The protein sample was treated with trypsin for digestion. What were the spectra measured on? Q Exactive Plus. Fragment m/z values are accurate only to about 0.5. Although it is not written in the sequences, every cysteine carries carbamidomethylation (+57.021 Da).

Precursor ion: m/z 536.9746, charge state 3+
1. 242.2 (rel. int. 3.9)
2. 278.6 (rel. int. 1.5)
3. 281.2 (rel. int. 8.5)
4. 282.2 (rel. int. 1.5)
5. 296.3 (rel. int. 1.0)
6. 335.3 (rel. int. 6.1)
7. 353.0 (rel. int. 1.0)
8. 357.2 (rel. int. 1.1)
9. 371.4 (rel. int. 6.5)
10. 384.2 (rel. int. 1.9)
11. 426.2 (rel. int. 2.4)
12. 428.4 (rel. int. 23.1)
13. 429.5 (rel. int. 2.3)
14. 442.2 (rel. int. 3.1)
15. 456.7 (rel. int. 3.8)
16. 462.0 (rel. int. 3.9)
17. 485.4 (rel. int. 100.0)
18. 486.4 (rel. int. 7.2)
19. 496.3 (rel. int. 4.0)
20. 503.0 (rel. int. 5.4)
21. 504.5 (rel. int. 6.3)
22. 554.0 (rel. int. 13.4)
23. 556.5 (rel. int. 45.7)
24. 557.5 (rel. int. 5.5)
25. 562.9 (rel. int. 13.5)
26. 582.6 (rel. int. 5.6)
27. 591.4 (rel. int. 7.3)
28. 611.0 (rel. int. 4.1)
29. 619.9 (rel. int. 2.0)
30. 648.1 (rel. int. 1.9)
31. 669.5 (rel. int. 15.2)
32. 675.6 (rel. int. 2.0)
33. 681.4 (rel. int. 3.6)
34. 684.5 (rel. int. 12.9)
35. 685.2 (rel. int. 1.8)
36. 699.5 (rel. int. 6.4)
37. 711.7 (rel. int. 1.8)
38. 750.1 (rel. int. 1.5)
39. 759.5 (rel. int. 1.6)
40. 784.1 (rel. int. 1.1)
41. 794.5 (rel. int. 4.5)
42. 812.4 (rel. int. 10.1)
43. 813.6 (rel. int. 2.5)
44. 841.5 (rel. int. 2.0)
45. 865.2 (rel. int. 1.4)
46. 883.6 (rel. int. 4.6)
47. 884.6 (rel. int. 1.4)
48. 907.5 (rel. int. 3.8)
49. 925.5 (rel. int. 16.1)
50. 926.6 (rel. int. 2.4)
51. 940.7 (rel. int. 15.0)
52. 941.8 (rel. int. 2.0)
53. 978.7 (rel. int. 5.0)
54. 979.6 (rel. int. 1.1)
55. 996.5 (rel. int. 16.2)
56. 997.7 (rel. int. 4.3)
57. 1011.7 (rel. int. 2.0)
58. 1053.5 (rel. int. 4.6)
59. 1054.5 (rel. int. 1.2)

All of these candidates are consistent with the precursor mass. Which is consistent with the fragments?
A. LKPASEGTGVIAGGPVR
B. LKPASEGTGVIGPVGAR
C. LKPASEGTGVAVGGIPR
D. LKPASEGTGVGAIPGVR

The answer is A, LKPASEGTGVIAGGPVR. Matched ions (b and y): 18 for A, 12 for B, 12 for C and 13 for D.

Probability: 0.99
Labelled peaks: b2 = 242.2 | y7^2 = 335.3 | y3 = 371.4 | y4 = 428.4 | y4+i = 429.5 | y5 = 485.4 | y5+i = 486.4 | b12-H2O^2 = 554.0 | y6 = 556.5 | y6+i = 557.5 | b12^2 = 562.9 | b14-H2O^2 = 611.0 | b14^2 = 619.9 | y7 = 669.5 | y15^2 = 684.5 | b9 = 841.5 | b10 = 940.7 | b10+i = 941.8